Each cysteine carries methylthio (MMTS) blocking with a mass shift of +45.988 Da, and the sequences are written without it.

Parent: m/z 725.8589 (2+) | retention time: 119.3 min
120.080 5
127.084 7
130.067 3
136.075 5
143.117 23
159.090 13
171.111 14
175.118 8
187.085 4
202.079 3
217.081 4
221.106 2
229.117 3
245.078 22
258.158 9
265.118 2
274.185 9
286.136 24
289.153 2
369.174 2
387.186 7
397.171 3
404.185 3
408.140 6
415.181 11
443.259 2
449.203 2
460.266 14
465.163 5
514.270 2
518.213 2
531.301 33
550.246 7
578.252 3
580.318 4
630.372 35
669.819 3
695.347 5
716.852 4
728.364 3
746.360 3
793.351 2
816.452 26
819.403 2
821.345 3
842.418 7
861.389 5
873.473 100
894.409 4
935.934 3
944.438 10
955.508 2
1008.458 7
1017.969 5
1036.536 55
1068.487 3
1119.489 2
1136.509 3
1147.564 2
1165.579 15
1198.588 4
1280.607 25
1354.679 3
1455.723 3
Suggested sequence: GLDEYGWVAWVR [high, 99%]
Theoretical neutral mass: 1449.7041 Da
Error: -0.6 ppm
Explained intensity: 79%
Cleavages seen: 10 of 11
Neutral mass: 1449.703 Da
Order not fixed by the main ion series: G1-L2
Matched peaks:
873.473 y7
1036.536 y8
630.372 y5
531.301 y4
816.452 y6
1280.607 y10
286.136 b3
143.117 a2
245.078 int(DE)
1165.579 y9
460.266 y3
171.111 b2
159.090 immonium W
415.181 b4
274.185 y2
175.118 y1
387.186 a4
550.246 a5
408.140 int(DEY)
136.075 immonium Y
465.163 int(DEYG)
217.081 int(DE-CO)
716.852 precursor-H2O++
578.252 b5
397.171 b4-H2O
229.117 int(LD)
821.345 b7
1147.564 y9-H2O
514.270 y4-NH3
793.351 a7

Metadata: organism=Paramecium triaurelia. Recorded for this sample: strain: 51; material: whole cells; time: about 1.5 h before onset of autogamy; extract: anti-FLAG immunoprecipitation. The peptides result from digestion with trypsin. These spectra were measured on LTQ Orbitrap Elite.